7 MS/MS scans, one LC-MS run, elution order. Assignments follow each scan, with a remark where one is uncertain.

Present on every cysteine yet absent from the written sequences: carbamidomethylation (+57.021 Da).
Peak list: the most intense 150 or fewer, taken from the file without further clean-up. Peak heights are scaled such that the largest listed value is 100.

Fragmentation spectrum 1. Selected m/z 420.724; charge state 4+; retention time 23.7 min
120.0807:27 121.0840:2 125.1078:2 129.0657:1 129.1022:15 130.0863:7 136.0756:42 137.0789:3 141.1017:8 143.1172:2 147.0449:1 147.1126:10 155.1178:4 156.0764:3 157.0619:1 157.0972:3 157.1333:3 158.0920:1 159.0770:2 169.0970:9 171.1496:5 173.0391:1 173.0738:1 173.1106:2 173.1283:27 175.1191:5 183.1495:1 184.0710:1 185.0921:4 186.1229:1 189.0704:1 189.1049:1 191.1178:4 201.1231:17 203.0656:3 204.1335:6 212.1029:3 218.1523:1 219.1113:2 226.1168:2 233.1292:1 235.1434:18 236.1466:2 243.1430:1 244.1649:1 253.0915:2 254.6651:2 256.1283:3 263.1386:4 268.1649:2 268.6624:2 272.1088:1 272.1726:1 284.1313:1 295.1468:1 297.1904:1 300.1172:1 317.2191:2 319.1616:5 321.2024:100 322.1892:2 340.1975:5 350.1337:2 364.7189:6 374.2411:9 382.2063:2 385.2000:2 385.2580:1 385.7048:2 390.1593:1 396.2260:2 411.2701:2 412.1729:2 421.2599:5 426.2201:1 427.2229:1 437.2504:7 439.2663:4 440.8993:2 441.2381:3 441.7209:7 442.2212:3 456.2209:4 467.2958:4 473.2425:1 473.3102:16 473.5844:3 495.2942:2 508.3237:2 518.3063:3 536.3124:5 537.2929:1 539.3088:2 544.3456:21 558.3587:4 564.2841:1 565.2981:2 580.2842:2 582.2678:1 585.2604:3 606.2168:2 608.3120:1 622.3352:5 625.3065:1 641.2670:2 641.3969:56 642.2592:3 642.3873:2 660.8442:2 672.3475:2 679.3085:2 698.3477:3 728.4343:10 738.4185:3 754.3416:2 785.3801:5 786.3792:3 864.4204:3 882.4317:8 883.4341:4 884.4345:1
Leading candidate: VYPPNKVPSLEHN[Deamidated]GK
Confidence in the match: 0.99
Runners-up: none in contention
Labelled peaks: 136.0756 -> Imm-Y; 235.1434 -> a2; 129.1022 -> y1-H2O; 147.1126 -> y1; 882.4317 -> y8; 437.2504 -> PPNK internal; 130.0863 -> y1-NH3; 441.7209 -> y8²⁺; 204.1335 -> y2; 340.1975 -> PNK internal; 785.3801 -> y7; 319.1616 -> y3; 263.1386 -> b2; 439.2663 -> PNKV internal; 883.4341 -> y8 isotope; 456.2209 -> y4; 698.3477 -> y6; 442.2212 -> y8²⁺ isotope; 585.2604 -> y5; 137.0789 -> Imm-Y isotope; 864.4204 -> y8-H2O; 786.3792 -> y7 isotope; 539.3088 -> b10-H2O²⁺; 236.1466 -> a2 isotope; 679.3085 -> PSLEHN[Deamidated] internal; 660.8442 -> y12²⁺; 672.3475 -> b12-H2O²⁺; 440.8993 -> y12³⁺; 284.1313 -> y5-H2O²⁺; 186.1229 -> y2-H2O; 884.4345 -> y8 2nd isotope

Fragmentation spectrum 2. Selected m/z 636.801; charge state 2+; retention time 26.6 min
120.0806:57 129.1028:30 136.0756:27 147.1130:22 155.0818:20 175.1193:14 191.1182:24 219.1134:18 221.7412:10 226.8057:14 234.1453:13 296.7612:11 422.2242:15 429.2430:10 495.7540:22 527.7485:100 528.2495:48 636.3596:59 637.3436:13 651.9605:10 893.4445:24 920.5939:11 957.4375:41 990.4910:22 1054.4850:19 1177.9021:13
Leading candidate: FAPGMSM[Oxidation]ISTSK
Confidence in the match: 0.45
Runners-up: FAPGM[Oxidation]SMISTSK (0.40); none of these (0.15)
Labelled peaks (top candidate): 527.7485 -> y10²⁺; 120.0806 -> Imm-F; 528.2495 -> y10²⁺ isotope; 957.4375 -> y9; 129.1028 -> y1-H2O; 191.1182 -> a2; 893.4445 -> y9-CH4SO; 147.1130 -> y1; 990.4910 -> y10-CH4SO; 155.0818 -> PG internal; 1054.4850 -> y10; 219.1134 -> b2; 422.2242 -> y4; 234.1453 -> y2

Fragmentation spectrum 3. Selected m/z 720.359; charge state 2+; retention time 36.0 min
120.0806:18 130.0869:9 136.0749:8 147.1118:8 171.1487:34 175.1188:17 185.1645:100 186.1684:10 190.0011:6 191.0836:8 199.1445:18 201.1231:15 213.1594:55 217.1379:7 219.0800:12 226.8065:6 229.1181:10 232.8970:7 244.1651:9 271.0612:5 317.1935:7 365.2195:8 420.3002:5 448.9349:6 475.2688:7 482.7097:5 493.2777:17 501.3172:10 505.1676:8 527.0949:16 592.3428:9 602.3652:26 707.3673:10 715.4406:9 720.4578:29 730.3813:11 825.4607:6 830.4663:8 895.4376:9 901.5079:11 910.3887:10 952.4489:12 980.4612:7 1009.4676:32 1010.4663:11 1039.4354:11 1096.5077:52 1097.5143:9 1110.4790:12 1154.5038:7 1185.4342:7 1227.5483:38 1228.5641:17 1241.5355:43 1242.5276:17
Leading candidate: VIMSGGGMDVQFAK
Confidence in the match: 0.99
Runners-up: none in contention
Labelled peaks: 185.1645 -> a2; 213.1594 -> b2; 1096.5077 -> y11; 1227.5483 -> y12; 1009.4676 -> y10; 120.0806 -> Imm-F; 493.2777 -> y4; 201.1231 -> y2-NH3; 219.0800 -> MS internal; 952.4489 -> y9; 1010.4663 -> y10 isotope; 707.3673 -> y6; 186.1684 -> a2 isotope; 130.0869 -> y1-NH3; 1097.5143 -> y11 isotope; 592.3428 -> y5; 895.4376 -> y8; 147.1118 -> y1; 191.0836 -> MS-CO internal; 365.2195 -> y3; 475.2688 -> y4-H2O

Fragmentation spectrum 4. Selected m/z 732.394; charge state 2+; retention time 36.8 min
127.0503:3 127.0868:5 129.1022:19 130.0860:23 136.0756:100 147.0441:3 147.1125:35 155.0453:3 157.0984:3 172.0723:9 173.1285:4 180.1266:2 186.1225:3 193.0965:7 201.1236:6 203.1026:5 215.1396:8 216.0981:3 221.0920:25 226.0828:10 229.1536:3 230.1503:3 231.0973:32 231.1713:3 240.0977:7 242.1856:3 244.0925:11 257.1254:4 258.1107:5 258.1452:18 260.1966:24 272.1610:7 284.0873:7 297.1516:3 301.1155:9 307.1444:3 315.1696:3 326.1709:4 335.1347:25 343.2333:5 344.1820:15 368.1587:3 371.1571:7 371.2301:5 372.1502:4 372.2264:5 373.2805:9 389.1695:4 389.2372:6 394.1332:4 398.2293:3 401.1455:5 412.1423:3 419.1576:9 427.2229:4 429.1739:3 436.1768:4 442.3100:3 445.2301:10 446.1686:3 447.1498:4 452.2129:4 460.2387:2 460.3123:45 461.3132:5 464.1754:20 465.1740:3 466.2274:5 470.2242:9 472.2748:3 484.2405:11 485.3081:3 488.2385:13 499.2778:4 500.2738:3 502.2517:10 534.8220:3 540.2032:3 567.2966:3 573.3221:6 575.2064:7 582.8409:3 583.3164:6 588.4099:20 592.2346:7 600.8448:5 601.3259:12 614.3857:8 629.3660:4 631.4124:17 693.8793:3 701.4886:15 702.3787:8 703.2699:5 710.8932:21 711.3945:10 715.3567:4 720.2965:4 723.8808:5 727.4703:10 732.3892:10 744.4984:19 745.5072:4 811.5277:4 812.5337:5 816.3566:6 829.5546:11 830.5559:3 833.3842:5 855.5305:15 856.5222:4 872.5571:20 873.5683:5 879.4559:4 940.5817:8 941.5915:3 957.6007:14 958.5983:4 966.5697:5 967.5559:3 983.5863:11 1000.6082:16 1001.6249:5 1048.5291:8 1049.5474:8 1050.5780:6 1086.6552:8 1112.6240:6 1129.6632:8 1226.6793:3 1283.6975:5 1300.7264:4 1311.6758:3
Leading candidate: YGNEQQLK[Carbamyl]SLIK
Confidence in the match: 0.90
Runners-up: none in contention
Labelled peaks: 136.0756 -> Imm-Y; 460.3123 -> y4; 147.1125 -> y1; 221.0920 -> b2; 335.1347 -> b3; 260.1966 -> y2; 130.0860 -> y1-NH3; 464.1754 -> b4; 872.5571 -> y7; 744.4984 -> y6; 129.1022 -> y1-H2O; 631.4124 -> y5; 1000.6082 -> y8; 855.5305 -> y7-NH3; 244.0925 -> NE internal; 983.5863 -> y8-NH3; 226.0828 -> NE-H2O internal; 727.4703 -> y6-NH3; 301.1155 -> GNE internal; 373.2805 -> y3; 172.0723 -> GN internal; 614.3857 -> y5-NH3; 1129.6632 -> y9; 240.0977 -> EQ-H2O internal; 592.2346 -> b5; 575.2064 -> b5-NH3; 193.0965 -> a2; 201.1236 -> SL internal; 1112.6240 -> y9-NH3; 816.3566 -> b7-NH3; 873.5683 -> y7 isotope; 258.1107 -> EQ internal; 461.3132 -> y4 isotope; 1283.6975 -> y11-NH3; 723.8808 -> prec-NH3²⁺; 833.3842 -> b7; 703.2699 -> b6-NH3; 372.2264 -> LK[Carbamyl]S internal; 257.1254 -> QQ internal; 447.1498 -> b4-NH3; 720.2965 -> b6; 745.5072 -> y6 isotope; 372.1502 -> NEQ internal; 1300.7264 -> y11; 173.1285 -> SL-CO internal; 242.1856 -> y2-H2O; 429.1739 -> GNEQ internal; 1226.6793 -> y10-NH3; 446.1686 -> b4-H2O; 485.3081 -> LK[Carbamyl]SL internal; 465.1740 -> b4 isotope; 216.0981 -> NE-CO internal

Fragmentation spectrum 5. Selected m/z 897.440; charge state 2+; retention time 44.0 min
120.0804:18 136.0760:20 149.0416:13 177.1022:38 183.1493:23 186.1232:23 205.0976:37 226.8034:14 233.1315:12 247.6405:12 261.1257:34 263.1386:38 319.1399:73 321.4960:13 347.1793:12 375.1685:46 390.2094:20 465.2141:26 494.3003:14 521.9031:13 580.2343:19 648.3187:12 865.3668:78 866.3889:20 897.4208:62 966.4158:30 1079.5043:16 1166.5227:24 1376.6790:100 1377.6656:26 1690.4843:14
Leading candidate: GFNVPLSLTPTSN[Deamidated]GCTK
Confidence in the match: 0.98
Runners-up: none in contention
Labelled peaks: 1376.6790 -> y13; 865.3668 -> y8; 319.1399 -> b3; 177.1022 -> a2; 205.0976 -> b2; 966.4158 -> y9; 465.2141 -> y4; 1166.5227 -> y11; 580.2343 -> y5; 120.0804 -> Imm-F; 1079.5043 -> y10

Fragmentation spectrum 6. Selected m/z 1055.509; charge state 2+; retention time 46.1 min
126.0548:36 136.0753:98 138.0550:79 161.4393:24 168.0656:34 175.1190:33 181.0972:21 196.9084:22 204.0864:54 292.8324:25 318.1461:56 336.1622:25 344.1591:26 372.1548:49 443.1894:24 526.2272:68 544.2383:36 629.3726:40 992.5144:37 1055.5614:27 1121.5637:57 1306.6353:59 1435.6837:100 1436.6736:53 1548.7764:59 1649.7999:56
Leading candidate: EPYATIENAETFN[Deamidated]NNLIR
Confidence in the match: 0.85
Runners-up: none of these (0.15)
Labelled peaks: 1435.6837 -> y12; 136.0753 -> Imm-Y; 1306.6353 -> y11; 1548.7764 -> y13; 1121.5637 -> y9; 1649.7999 -> y14; 372.1548 -> b3-H2O; 629.3726 -> y5; 992.5144 -> y8; 544.2383 -> b5-H2O; 175.1190 -> y1; 443.1894 -> b4-H2O

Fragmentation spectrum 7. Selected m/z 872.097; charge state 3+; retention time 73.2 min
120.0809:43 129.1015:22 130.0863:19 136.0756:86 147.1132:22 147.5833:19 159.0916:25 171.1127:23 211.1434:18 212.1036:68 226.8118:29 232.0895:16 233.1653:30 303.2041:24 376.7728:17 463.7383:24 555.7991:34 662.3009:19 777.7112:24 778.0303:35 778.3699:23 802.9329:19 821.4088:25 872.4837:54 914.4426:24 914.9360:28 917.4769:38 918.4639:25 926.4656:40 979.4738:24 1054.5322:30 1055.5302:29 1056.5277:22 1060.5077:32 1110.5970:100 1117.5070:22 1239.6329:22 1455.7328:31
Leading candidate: unidentified

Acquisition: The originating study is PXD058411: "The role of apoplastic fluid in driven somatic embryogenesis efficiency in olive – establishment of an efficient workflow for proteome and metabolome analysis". Species: Olea europaea subsp. europaea. Conditions of this sample: strain: cultivar Galega vulgar, embryogenic line; material: conditioned culture medium (secretome). Digestion enzyme: trypsin. Recorded on Orbitrap Exploris 240.